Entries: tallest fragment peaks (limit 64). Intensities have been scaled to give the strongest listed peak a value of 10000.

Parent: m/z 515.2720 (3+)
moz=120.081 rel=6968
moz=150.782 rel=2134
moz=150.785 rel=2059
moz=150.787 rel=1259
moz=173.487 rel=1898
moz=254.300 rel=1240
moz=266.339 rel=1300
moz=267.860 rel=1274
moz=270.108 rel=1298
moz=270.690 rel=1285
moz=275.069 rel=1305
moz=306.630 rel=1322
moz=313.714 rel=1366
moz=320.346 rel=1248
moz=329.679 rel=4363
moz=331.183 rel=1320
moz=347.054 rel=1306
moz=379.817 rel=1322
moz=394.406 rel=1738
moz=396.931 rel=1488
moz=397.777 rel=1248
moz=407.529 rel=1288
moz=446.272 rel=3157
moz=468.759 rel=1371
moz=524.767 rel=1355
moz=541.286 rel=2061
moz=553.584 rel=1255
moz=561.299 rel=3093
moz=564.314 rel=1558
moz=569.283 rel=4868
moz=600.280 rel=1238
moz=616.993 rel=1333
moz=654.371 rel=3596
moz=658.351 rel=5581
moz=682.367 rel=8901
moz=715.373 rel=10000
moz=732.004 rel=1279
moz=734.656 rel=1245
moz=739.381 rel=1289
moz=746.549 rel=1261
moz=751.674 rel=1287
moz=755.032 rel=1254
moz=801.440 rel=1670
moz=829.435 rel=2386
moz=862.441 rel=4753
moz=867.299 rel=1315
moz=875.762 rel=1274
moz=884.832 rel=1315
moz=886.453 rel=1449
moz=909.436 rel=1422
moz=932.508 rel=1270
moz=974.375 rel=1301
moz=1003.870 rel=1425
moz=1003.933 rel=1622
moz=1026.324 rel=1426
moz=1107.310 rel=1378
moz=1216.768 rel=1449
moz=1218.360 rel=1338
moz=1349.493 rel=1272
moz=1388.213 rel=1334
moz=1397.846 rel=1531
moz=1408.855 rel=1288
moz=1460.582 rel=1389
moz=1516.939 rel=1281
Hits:
#1 REPWLFGPDVTAR (99%)
Error: -0.1 ppm; Matched intensity: 49%; Cleavages seen: 6 of 12; Precursor neutral mass: 1542.794 Da; Residues the ladder does not order: R1-W4, V10-R13
Peak labels: 120.081 is immonium F, 270.108 is int. GPD, 329.679 is y6^2, 446.272 is y4, 541.286 is a4, 561.299 is y5, 569.283 is b4, 654.371 is a5, 658.351 is y6, 682.367 is b5, 715.373 is y7, 801.440 is a6, 829.435 is b6, 862.441 is y8, 886.453 is b7

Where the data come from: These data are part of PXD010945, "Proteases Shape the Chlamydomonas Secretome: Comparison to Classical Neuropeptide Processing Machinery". Species: Chlamydomonas reinhardtii. The sample: material: soluble secretome of mating gametes; extract: SDS-PAGE gel slice, tryptic digest. enzyme=trypsin. Instrument used: Orbitrap Fusion.